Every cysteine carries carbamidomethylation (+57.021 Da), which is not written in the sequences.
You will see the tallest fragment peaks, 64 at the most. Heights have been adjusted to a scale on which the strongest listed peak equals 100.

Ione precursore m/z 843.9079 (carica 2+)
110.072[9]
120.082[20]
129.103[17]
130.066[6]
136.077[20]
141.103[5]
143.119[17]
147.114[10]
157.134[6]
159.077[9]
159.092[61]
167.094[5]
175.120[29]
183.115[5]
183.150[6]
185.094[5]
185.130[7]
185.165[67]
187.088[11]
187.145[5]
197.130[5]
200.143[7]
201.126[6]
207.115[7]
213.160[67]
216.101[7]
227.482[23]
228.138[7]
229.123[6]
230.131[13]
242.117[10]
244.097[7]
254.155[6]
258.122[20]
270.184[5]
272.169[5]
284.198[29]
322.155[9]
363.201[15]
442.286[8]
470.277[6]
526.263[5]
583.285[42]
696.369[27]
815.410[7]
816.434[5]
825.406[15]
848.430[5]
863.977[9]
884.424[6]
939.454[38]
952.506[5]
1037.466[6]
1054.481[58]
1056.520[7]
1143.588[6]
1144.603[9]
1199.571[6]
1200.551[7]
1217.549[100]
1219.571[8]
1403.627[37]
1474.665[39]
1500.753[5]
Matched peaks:
175.120,y1 +R
363.201,y3 +ST
526.263,y4 +Y
583.285,y5 +G
696.369,y6 +I
825.406,y7 +E
939.454,y8 +N
1054.481,y9 +D
1217.549,y10 +Y
1403.627,y11 +W
1474.665,y12 +A
213.160,b2 +VL
284.198,b3 +A
470.277,b4 +W
1037.466,y9-NH3
185.165,a2
157.134,int. LA-CO
185.130,int. LA
230.131,int. AW-CO
258.122,int. AW
136.077,imm(Y)
159.092,imm(W)
Candidates:
- VLAWYDNEIGYSTR | 99%
Calculated mass: 1685.8049 Da
Precursor error: -2.2 ppm
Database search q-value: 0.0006
Precursor neutral mass: 1685.801 Da

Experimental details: The digestion used trypsin. The fragmentation method was HCD, and the measurements were made on Q Exactive HF.